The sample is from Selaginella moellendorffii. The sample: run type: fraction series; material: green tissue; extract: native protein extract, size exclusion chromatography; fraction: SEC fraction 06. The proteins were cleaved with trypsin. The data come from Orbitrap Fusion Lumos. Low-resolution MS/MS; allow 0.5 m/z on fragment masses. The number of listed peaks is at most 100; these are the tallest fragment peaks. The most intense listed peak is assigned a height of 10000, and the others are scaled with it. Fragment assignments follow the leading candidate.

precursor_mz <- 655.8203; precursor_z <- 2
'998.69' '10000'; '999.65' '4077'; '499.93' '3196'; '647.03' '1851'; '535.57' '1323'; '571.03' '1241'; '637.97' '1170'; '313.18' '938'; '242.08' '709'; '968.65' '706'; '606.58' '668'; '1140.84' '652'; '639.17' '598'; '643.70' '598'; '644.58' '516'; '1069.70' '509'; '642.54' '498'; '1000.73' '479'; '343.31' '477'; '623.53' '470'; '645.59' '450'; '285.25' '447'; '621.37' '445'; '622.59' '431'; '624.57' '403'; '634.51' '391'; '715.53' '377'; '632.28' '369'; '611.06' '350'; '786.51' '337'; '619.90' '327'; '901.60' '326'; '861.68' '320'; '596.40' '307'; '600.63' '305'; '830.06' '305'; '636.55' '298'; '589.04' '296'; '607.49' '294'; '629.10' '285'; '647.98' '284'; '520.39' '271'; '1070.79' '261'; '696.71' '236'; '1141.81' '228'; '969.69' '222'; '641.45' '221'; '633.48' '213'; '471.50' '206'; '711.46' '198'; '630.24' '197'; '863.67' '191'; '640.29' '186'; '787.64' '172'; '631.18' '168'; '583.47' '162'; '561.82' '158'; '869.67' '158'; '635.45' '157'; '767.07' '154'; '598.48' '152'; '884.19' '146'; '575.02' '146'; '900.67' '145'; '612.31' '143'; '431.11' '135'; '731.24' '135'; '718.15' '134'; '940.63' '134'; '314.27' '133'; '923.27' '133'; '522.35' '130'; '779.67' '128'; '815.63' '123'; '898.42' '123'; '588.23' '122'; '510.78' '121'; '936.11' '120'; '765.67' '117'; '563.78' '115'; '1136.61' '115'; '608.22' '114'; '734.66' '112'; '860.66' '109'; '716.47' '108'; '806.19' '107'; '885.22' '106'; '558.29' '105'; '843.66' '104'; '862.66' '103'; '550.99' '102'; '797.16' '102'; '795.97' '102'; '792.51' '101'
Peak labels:
ion	m/z
y3	343.31
y4	471.50
y5	600.63
y6	715.53
y7	786.51
y8	901.60
y9	998.69
y9²⁺	499.93
y10	1069.70
y10²⁺	535.57
y11	1140.84
y11²⁺	571.03
y12²⁺	606.58
b4	313.18
b7	596.40
b10	968.65
a4	285.25
parent-H2O²⁺	647.03
y6 iso1	716.47
y7 iso1	787.64
b10 iso1	969.69
y9 iso1	999.65
y10 iso1	1070.79
y11 iso1	1141.81
Proposed sequence: VAAAPDADEQPAR
Confidence in the match: 0.99
Next best: none found
Mods: none; Molecular formula: C54H87N17O21; Calculated monoisotopic mass: 1309.6262 Da; Precursor error: -0.1 ppm; Matched intensity: 63%; Bonds covered: 10 of 12; Measured neutral mass: 1309.626 Da; Residues whose order the peaks leave open: P11-R13